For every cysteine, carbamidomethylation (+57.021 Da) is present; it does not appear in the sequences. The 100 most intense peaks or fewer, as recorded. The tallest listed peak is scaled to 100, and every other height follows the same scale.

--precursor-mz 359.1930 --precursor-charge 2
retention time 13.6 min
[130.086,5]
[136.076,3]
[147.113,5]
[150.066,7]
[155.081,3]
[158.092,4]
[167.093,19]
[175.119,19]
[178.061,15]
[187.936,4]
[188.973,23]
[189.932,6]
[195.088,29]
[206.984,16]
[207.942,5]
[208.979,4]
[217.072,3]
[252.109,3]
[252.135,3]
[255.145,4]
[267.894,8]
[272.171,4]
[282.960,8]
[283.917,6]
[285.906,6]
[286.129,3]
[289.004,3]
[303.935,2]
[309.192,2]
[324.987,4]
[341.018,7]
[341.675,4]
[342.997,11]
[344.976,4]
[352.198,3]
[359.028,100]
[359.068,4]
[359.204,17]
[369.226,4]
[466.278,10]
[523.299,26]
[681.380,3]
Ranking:
- GHGPPPR	0.98
Modifications: none
Chemical formula: C31H48N12O8
Monoisotopic mass: 716.3718 Da
Precursor error: -0.5 ppm
Explained intensity: 31%
Measured neutral mass: 716.371 Da
Termini: one end was not made by the enzyme
Order not shown by the fragments: G1-H2
Peak assignments:
155.08	int GP
158.09	y1-NH3
167.09	a2
175.12	y1
195.09	b2
252.11	b3
252.14	int GPP
255.15	y2-NH3
272.17	y2
352.20	y3-NH3
369.23	y3
466.28	y4
523.30	y5

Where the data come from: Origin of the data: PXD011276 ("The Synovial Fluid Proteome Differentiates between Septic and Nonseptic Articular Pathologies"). Organism: Equus caballus. Sample details: material: synovial fluid; health: osteoarthritis; extract: ProteoMiner low-abundance protein enrichment, on-bead tryptic digest. Proteins were cut into peptides with trypsin. Acquisition instrument: Q Exactive.